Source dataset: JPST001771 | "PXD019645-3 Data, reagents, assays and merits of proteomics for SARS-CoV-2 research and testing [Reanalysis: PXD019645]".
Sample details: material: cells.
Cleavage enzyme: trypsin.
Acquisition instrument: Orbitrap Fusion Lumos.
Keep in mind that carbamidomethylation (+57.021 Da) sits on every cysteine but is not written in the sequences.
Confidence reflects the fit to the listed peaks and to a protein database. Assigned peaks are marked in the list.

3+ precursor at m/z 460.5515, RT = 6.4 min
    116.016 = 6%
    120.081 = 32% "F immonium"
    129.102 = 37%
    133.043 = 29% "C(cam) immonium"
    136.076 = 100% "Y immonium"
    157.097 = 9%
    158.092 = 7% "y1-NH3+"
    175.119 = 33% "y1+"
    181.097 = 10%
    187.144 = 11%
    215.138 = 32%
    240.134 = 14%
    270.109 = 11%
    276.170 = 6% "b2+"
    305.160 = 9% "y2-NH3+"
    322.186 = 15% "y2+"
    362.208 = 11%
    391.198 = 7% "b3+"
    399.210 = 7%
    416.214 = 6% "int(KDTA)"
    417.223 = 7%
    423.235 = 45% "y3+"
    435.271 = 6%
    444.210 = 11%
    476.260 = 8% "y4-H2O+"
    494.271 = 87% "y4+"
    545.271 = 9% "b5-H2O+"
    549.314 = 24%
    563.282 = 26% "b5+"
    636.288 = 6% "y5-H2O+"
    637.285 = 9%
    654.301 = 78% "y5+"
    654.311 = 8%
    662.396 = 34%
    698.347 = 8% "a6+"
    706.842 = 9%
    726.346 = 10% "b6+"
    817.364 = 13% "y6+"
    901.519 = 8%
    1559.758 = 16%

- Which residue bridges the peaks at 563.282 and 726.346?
  The difference is 163.064, which corresponds to tyrosine (Y), residue mass 163.063.

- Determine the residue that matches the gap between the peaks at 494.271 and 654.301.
  A difference of 160.030 is observed; it matches cysteine (C) with carbamidomethylation, residue mass 160.031.

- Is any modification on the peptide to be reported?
  Negative.

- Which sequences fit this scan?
  FKDTAYCATFR
Probability correct: 95%

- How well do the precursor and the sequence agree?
  With a calculated m/z of 460.5519, the error comes to -0.9 ppm.

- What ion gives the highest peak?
  That peak, m/z 136.076, is Y immonium: the immonium ion of tyrosine.

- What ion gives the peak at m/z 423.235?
  m/z 423.235 represents y3+, namely the last 3 residues (TFR), charge 1+.

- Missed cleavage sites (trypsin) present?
  Uncut after K2; total 1.